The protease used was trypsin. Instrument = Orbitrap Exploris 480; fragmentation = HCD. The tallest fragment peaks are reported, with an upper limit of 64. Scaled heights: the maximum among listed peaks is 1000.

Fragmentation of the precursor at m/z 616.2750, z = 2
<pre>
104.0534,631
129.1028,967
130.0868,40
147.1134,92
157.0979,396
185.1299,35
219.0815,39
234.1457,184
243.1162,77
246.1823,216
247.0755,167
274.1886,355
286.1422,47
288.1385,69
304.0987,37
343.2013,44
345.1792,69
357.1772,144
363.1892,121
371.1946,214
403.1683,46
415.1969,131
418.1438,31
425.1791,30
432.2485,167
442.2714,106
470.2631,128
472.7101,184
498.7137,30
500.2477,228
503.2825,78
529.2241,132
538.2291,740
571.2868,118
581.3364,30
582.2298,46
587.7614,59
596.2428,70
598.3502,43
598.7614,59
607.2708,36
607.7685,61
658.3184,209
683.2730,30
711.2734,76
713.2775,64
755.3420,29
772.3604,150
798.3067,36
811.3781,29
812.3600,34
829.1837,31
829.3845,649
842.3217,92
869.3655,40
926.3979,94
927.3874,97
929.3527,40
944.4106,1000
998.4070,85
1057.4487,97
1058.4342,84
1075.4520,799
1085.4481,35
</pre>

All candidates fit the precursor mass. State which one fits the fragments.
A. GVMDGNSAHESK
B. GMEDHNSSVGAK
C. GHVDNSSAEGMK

A, namely GVMDGNSAHESK.

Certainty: 0.99
Annotation: 104.0534 [immonium M], 129.1028 [a2], 130.0868 [y1-NH3], 147.1134 [y1], 157.0979 [b2], 219.0815 [int. MD-CO], 234.1457 [y2], 247.0755 [int. MD], 288.1385 [b3], 304.0987 [int. MDG], 345.1792 [y3-H2O], 363.1892 [y3], 403.1683 [b4], 415.1969 [y8 2+], 418.1438 [int. MDGN], 425.1791 [int. SAHE], 472.7101 [y9 2+], 500.2477 [y4], 529.2241 [y10-H2O 2+], 538.2291 [y10 2+], 571.2868 [y5], 587.7614 [y11 2+], 607.2708 [p-H2O 2+], 658.3184 [y6], 755.3420 [y7-NH3], 772.3604 [y7], 811.3781 [y8-H2O], 812.3600 [y8-NH3], 829.3845 [y8], 869.3655 [b9], 926.3979 [y9-H2O], 927.3874 [y9-NH3], 944.4106 [y9], 998.4070 [b10], 1057.4487 [y10-H2O], 1058.4342 [y10-NH3], 1075.4520 [y10]